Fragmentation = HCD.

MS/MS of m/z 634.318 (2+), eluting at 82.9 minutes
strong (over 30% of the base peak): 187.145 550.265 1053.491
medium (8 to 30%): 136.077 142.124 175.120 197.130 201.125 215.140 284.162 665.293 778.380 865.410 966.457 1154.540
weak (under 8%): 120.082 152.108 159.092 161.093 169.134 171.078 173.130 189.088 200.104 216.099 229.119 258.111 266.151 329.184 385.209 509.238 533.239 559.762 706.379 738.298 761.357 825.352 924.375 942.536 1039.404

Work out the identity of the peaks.
550.265: y4, 1053.491: y9, 187.145: a2, 865.410: y7, 665.293: y5, 201.125: internal SL, 215.140: b2, 175.120: y1, 778.380: y6, 966.457: y8, 197.130: b2-H2O, 136.077: imm(Y), 284.162: b3-H2O, 1154.540: y10, 189.088: internal TS, 533.239: y4-NH3, 171.078: internal TS-H2O, 229.119: internal LD, 161.093: internal TS-CO, 173.130: internal SL-CO, 385.209: b4-H2O, 761.357: y6-NH3

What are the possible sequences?
LTSTSLDPYDR 99%

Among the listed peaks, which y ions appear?
y1, y4, y5, y6, y7, y8, y9 and y10.

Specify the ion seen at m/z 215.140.
The ion b2 accounts for m/z 215.140: the first 2 residues (LT), charge 1+.